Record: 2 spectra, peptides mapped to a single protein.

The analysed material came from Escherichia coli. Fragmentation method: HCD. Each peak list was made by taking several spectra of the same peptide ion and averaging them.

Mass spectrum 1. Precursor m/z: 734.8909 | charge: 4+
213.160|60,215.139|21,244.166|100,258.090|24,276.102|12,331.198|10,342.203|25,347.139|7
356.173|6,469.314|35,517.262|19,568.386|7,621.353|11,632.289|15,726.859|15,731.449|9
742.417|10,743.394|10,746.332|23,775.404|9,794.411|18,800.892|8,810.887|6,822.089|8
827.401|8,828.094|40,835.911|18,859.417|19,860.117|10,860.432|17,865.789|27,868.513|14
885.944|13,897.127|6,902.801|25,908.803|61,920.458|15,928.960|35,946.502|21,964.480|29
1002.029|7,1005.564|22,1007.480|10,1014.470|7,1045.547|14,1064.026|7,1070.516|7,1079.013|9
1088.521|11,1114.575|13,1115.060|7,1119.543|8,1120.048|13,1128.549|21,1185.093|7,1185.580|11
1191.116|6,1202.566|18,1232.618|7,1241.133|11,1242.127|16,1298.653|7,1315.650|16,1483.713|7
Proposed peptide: VLEITGPHSYEQVLEHVHHYVPKPK 99%
Matched peaks: {"244.166": "y2", "908.803": "y23^3+", "213.160": "b2", "828.094": "y21^3+", "469.314": "y4", "865.789": "y22^3+", "342.203": "b3", "1005.564": "y8", "946.502": "y24^3+", "215.139": "internal-IT", "794.411": "y20^3+", "1045.547": "y17^2+", "868.513": "y7", "621.353": "y10^2+", "1185.580": "b20^2+ iso1", "742.417": "y12^2+", "731.449": "y6", "775.404": "y19^3+", "1002.029": "y16^2+", "568.386": "y5", "1185.093": "b20^2+", "1191.116": "y20^2+"}

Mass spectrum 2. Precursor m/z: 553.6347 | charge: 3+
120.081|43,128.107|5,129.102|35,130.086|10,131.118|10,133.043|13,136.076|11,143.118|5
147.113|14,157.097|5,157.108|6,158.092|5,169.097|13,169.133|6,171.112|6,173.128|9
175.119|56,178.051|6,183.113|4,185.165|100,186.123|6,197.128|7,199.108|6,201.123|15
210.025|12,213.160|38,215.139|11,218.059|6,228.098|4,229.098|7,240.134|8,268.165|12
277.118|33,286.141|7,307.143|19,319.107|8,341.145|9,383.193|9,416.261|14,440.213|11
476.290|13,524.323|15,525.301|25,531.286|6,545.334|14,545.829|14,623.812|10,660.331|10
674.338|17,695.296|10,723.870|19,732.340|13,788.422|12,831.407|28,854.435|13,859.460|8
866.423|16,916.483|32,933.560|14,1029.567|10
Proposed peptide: VIVTGC(cam)LGAKEDQIR 99%
Matched peaks: {"185.165": "a2", "175.119": "y1", "213.160": "b2", "916.483": "y8", "723.870": "y13^2+", "674.338": "y12^2+", "416.261": "y3", "133.043": "immonium C(cam)", "788.422": "y6", "660.331": "y5", "1029.567": "y9", "623.812": "y11^2+", "319.107": "internal-TGC(cam)", "859.460": "y7", "531.286": "y4", "157.108": "y1-18", "158.092": "y1-17"}

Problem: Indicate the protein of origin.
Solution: Ribosomal protein uS12 methylthiotransferase RimO (rimO, P0AEI4).

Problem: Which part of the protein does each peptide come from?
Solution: VIVTGCLGAKEDQIR (77-91), VLEITGPHSYEQVLEHVHHYVPKPK (97-121).

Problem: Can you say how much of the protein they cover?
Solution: 40/441 residues (9%).